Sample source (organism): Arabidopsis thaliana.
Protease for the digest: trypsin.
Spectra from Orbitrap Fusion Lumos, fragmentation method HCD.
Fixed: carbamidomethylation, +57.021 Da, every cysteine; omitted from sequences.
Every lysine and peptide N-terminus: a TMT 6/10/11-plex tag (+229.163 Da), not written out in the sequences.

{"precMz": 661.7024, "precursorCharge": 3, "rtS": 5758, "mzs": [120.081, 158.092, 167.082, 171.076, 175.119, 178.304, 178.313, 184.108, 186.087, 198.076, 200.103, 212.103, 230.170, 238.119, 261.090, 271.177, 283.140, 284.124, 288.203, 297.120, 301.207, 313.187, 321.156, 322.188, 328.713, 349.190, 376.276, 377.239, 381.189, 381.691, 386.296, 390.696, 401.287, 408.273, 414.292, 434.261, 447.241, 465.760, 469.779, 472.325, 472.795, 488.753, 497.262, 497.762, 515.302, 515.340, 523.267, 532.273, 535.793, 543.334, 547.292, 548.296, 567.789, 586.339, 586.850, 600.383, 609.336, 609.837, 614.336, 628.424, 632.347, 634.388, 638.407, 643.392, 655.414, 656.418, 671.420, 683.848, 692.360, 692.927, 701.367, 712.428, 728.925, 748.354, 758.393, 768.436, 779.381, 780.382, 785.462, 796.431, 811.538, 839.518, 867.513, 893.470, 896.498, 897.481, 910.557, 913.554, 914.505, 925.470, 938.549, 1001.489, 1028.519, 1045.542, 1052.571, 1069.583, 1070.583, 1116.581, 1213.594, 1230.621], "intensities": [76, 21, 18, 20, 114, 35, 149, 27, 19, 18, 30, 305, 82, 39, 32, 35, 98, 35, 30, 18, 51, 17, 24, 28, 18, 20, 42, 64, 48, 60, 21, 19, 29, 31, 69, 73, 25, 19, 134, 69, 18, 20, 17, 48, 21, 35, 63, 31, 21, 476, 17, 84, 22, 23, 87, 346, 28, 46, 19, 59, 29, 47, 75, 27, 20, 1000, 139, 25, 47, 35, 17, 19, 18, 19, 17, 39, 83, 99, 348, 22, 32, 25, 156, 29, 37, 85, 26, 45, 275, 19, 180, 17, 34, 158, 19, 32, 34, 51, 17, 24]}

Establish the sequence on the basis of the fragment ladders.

Precursor (3+) at m/z 661.7024: neutral mass 1982.085 Da.

We read the y series from the C-terminus, starting from water plus a proton (19.018):
y1 175.119: +156.101 = R
y2 288.203: +113.084 = L/I
y3 401.287: +113.084 = L/I
y4 472.325: +71.038 = A
y(n) 600.383: +128.058 = a mass that would fit Q, or A + G
y(n) 671.420: +71.037 = A
y(n) 785.462: +114.042 = N
y(n) 914.505: +129.043 = E
y(n) 1045.542: +131.037 = M
y(n) 1116.581: +71.039 = A
y(n) 1230.621: +114.040 = N
MH+ - last y ion: 752.47 = unidentified residues

b series, N-terminal residue first, counted from a proton (1.007):
b1 301.207: +300.200 = A with the terminal +229.16
b2 414.292: +113.085 = L/I
b3 543.334: +129.042 = E
b4 656.418: +113.084 = L/I
b6 867.513: +211.095 = a mass that would fit N + P
b7 938.549: +71.036 = A
b8 1069.583: +131.034 = M

The complement of y 1230.621 lies 97.06 from b 656.418: P

From these steps alone: ALELPNAMENA[gap 128.058]ALLR. L is written for L/I.

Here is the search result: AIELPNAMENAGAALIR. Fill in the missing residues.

128.058: GA, 128.059 by calculation
Whole peptide: calculated 1982.082 Da, measured 1982.085.

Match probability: 0.99
Peak annotations:
158.092,y1-NH3
175.119,y1
184.108,internal PN-CO
186.087,internal NA
200.103,internal AGA
212.103,internal PN
230.170,tag ion
261.090,internal ME
271.177,y2-NH3
283.140,internal PNA
288.203,y2
301.207,b1
313.187,internal GAAL
386.296,a2
401.287,y3
414.292,b2
472.325,y4
515.340,a3
543.334,b3
600.383,y6
628.424,a4
638.407,b4-H2O
656.418,b4
671.420,y7
768.436,y8-NH3
785.462,y8
839.518,a6
867.513,b6
896.498,y9-H2O
897.481,y9-NH3
910.557,a7
914.505,y9
938.549,b7
1028.519,y10-NH3
1045.542,y10
1052.571,b8-NH3
1069.583,b8
1070.583,b8 isotope
1116.581,y11
1213.594,y12-NH3
1230.621,y12